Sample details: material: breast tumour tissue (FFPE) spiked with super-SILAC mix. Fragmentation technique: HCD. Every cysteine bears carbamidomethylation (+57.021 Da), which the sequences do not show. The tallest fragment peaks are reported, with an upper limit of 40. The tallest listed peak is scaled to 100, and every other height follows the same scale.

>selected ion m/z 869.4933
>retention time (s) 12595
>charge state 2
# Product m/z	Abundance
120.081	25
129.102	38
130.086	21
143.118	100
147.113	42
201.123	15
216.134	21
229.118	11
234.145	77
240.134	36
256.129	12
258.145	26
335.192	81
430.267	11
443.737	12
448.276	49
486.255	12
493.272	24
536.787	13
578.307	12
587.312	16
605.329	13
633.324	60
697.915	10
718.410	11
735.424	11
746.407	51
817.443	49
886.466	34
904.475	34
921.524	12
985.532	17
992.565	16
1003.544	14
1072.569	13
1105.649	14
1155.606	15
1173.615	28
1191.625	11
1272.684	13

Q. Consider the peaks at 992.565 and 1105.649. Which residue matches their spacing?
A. The gap comes to 113.084. The residue that fits is leucine or isoleucine (L/I), residue mass 113.084.

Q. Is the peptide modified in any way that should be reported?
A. Yes, this peptide carries acetylation on the N-terminus.

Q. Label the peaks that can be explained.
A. 147.113 = y1 +K | 234.145 = y2 +S | 335.192 = y3 +T | 448.276 = y4 +L | 735.424 = y7 +STV | 921.524 = y9 +SV | 992.565 = y10 +A | 1105.649 = y11 +L | 486.255 = b4 | 633.324 = b5 +F | 746.407 = b6 +L | 817.443 = b7 +A | 904.475 = b8 +S | 1003.544 = b9 +V | 1191.625 = b11 +ST | 129.102 = y1-H2O | 130.086 = y1-NH3 | 216.134 = y2-H2O | 430.267 = y4-H2O | 886.466 = b8-H2O | 443.737 = b8-H2O++ | 985.532 = b9-H2O | 493.272 = b9-H2O++ | 1072.569 = b10-H2O | 536.787 = b10-H2O++ | 1173.615 = b11-H2O | 587.312 = b11-H2O++ | 1272.684 = b12-H2O | 605.329 = a5 | 718.410 = a6 | 201.123 = int(TV) | 229.118 = int(LD) | 240.134 = int(ASV-H2O) | 258.145 = int(ASV) | 120.081 = imm F

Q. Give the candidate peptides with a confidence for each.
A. [Acetyl]-SLDKFLASVSTVLTSK
How sure: very strong, 99%

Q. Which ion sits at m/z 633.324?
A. The signal at m/z 633.324 is annotated b5: the first 5 residues (SLDKF), charge 1+.

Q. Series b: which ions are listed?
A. b4, b5, b6, b7, b8, b9 and b11.

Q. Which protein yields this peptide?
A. Hemoglobin subunit alpha (HBA1, P69905), residues 125 to 140.

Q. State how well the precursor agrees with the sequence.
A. +9.2 ppm, based on a calculated m/z of 869.4853.